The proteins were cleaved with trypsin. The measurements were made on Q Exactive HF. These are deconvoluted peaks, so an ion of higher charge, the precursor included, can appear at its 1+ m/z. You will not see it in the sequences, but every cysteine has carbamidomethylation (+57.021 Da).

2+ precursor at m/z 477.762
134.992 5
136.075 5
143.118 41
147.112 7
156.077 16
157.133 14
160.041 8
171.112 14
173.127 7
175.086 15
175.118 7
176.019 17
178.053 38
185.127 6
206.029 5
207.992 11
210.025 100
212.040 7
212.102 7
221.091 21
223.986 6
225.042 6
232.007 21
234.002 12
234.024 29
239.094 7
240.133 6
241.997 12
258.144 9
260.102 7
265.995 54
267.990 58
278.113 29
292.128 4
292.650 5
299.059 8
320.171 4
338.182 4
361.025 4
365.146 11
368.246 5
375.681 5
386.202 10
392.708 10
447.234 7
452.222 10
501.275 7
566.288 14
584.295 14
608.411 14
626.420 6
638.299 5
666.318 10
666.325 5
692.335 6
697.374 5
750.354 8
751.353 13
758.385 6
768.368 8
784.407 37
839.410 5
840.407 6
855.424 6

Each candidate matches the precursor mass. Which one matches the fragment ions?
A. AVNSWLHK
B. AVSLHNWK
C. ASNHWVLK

Candidate B.

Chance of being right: 98%
Annotation:
ion	m/z
a2	143.118
y1	147.112
b2	171.112
b3-H2O	240.133
b3	258.144
y4(2+)	292.650
y6(2+)	392.708
y3	447.234
y4	584.295
y5	697.374
y6	784.407